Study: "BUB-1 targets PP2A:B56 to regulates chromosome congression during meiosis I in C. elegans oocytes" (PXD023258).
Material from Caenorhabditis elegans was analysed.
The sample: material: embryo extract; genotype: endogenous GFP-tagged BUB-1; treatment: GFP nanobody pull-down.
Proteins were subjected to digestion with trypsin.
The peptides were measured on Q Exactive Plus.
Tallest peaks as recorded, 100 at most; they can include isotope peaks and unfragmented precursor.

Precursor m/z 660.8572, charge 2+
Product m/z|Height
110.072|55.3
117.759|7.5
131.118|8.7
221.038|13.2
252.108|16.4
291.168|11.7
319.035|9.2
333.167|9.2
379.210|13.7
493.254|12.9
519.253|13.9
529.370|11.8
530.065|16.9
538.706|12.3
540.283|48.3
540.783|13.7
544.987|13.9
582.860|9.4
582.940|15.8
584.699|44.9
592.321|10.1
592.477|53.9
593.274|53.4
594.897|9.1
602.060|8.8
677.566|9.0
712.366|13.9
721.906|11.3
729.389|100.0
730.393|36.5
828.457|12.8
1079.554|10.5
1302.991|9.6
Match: LQHNVPINNSGK
Chance of being right: 0.99
Mods: none
Elemental formula: C56H93N19O18
Theoretical neutral mass: 1319.6946 Da
Explained intensity: 53%
Bond coverage: 6 of 11
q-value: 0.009
Protein match: Mitotic checkpoint serine/threonine-protein kinase bub-1 (bub-1, Q21776)
Residues: 184-195
Taxon: Caenorhabditis elegans
Measured neutral mass: 1319.700 Da
Peptide ends: one end was not made by the enzyme
Order taken from the database: L1-Q2, P6-I7, S10-K12
Peaks accounted for: 291.168 (y(3)+), 519.253 (y(5)+), 729.389 (y(7)+), 828.457 (y(8)+), 1079.554 (y(10)+), 540.283 (y(10)++), 379.210 (b(3)+), 493.254 (b(4)+), 592.321 (b(5)+), 712.366 (y(7)-NH3+), 252.108 (HN internal), 110.072 (imm(H)), 540.783 (y(10)++ isotope), 730.393 (y(7)+ isotope)